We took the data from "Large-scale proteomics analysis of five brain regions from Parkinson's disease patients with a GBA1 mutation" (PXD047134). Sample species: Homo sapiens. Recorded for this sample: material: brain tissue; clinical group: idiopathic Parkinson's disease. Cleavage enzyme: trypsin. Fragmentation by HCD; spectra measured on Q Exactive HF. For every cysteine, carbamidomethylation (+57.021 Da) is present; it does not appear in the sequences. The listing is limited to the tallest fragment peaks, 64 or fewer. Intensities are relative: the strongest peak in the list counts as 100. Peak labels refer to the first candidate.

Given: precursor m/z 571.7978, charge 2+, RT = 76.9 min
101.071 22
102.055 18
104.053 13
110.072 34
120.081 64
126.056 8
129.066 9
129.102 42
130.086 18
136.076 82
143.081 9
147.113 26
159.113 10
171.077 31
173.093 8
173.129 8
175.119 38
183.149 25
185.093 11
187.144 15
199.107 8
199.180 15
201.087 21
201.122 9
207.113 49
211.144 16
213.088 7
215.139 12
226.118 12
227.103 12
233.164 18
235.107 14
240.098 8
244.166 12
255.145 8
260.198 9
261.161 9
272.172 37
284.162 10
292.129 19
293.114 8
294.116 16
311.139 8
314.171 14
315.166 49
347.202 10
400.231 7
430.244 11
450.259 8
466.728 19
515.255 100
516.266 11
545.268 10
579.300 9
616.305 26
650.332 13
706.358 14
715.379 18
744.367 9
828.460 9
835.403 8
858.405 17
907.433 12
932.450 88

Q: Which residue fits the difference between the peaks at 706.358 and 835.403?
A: Delta = 129.045; match: glutamate (E) (residue mass 129.043).

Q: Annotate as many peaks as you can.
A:
y1	175.119
y3	347.202
y6	706.358
y7	835.403
y8	932.450
y8^2	466.728
y9^2	515.255
b2	211.144
a2	183.149
imm E	102.055
imm M	104.053

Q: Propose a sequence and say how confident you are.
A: IPPEMIDTAR, probability 99%

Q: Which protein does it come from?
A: Protein FAM162B (FAM162B, Q5T6X4), residues 93 to 102.